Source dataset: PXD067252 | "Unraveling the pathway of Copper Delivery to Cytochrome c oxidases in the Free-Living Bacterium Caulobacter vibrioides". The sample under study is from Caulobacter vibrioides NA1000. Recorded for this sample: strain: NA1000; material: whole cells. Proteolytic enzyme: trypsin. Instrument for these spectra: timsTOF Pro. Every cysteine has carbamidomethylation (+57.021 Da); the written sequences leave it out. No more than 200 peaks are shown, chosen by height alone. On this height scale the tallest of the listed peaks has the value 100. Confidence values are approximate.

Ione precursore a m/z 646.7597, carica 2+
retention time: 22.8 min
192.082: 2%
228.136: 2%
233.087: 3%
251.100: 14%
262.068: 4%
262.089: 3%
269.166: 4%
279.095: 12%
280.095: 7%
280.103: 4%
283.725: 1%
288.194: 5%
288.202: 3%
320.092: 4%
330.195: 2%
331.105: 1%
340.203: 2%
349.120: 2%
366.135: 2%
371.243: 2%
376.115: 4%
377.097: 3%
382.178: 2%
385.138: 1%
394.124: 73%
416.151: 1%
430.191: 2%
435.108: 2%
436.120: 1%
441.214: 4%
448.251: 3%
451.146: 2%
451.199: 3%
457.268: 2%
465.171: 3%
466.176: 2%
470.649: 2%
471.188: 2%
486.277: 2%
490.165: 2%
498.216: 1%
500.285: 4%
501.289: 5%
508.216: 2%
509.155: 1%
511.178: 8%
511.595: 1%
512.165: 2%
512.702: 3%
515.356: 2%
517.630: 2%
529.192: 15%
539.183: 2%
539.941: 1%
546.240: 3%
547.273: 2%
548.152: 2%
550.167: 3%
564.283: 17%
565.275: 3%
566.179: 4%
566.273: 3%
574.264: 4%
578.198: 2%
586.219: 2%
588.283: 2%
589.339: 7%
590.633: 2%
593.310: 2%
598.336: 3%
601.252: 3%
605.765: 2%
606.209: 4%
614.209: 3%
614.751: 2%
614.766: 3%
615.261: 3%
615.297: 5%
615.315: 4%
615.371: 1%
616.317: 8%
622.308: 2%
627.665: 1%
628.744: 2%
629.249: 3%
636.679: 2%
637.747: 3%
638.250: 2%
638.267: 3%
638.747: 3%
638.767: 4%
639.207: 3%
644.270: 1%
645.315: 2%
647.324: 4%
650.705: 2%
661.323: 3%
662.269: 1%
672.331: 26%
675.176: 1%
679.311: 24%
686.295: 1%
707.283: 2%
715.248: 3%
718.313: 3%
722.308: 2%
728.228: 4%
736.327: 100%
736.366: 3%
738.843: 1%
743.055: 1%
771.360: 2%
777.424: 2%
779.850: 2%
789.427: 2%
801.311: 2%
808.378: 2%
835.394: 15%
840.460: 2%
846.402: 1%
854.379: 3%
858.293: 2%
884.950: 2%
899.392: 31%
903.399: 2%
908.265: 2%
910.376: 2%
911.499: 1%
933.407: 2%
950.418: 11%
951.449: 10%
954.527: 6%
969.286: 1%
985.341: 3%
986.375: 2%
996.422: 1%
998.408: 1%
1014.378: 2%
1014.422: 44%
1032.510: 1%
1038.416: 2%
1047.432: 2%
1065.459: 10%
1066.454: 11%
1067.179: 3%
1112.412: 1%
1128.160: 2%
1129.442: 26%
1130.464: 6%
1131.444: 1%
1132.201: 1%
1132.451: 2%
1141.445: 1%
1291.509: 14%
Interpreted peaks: 288.202 y(2), 564.283 y(4), 679.311 y(5), 736.327 y(6), 899.392 y(7), 1014.422 y(8), 1129.442 y(9), 279.095 b(2), 394.124 b(3), 614.209 b(5), 858.293 b(7), 371.243 y(3)-CH4SO, 500.285 y(4)-CH4SO, 662.269 y(5)-NH3, 672.331 y(6)-CH4SO, 718.313 y(6)-H2O, 835.394 y(7)-CH4SO, 950.418 y(8)-CH4SO, 996.422 y(8)-H2O, 1112.412 y(9)-NH3, 376.115 b(3)-H2O, 539.183 b(4)-H2O, 251.100 a(2), 366.135 a(3), 637.747 prec-H2O(2+), 451.146 DDYG internal, 638.250 prec-H2O(2+) 13C
Top candidate: YDDYGDEM[+15.9949]LR
Confidence in the match: firm
Molecular formula: C54H77N13O22S
Calculated monoisotopic mass: 1291.5027 Da
Share of listed intensity explained: 54%
Species: Caulobacter vibrioides